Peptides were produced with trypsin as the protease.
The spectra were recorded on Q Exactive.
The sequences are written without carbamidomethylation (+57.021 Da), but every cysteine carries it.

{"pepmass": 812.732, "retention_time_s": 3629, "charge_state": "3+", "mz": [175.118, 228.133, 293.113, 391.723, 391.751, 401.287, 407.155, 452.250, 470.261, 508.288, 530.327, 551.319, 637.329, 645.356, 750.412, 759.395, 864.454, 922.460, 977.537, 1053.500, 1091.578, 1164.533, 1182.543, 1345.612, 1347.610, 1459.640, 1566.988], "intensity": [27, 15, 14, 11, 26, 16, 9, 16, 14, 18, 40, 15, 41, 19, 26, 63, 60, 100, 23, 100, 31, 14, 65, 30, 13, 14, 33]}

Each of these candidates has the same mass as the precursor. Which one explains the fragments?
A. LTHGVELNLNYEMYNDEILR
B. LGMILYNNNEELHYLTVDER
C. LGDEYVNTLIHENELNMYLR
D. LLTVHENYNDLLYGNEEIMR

Candidate A.

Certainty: secure
What each peak is:
175.118 → y1
228.133 → internal-LN
293.113 → internal-YE
401.287 → y3
407.155 → internal-NYE
470.261 → internal-ELNL
508.288 → b5
530.327 → y4
637.329 → b6
645.356 → y5
750.412 → b7
759.395 → y6
864.454 → b8
922.460 → y7
977.537 → b9
1053.500 → y8
1091.578 → b10
1164.533 → y9-H2O
1182.543 → y9
1345.612 → y10
1459.640 → y11